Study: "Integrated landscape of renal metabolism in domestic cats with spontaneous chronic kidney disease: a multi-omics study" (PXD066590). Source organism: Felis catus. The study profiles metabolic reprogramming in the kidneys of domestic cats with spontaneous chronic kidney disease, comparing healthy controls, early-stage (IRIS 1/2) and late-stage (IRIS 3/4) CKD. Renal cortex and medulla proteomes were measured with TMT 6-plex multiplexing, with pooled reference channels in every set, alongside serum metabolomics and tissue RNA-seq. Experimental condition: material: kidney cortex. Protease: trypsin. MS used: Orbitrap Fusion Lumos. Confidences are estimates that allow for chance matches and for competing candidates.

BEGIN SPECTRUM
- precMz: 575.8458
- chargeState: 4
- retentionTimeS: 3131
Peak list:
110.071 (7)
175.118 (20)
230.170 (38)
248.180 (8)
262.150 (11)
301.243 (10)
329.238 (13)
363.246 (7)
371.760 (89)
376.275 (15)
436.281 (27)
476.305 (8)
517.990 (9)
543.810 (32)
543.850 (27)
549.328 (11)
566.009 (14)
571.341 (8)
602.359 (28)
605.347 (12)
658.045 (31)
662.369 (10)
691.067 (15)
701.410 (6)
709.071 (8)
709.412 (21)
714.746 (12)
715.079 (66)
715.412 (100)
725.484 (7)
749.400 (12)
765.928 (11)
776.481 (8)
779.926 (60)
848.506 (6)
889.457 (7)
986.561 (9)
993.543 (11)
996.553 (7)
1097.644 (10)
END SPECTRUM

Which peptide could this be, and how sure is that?
#1 [TMT6plex]-VFEGSPK[TMT6plex]PEEPLK[TMT6plex]R - very high, 99%

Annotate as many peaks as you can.
y1 at 175.118 | intact tag at 230.170 | a1 at 301.243 | b1 at 329.238 | y4-NH3++ at 363.246 | y4++ at 371.760 | y5++ at 436.281 | b2 at 476.305 | y9+++ at 517.990 | y7++ at 549.328 | y11+++ at 566.009 | parent-H2O++++ at 571.341 | b7++ at 602.359 | b3 at 605.347 | y13+++ at 658.045 | b4 at 662.369 | b13+++ at 709.412 | b9++ at 715.412 | y4-NH3 at 725.484 | b5 at 749.400 | y9++ at 776.481 | b10++ at 779.926 | y11++ at 848.506 | y13++ at 986.561 | y7 at 1097.644

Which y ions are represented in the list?
y1, y4, y5, y7, y9, y11 and y13.

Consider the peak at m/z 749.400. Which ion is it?
At m/z 749.400 the ion is b5, which denotes the first 5 residues (VFEGS), charge 1+.

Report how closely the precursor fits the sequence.
We calculate m/z 575.8450, so the error is +1.4 ppm.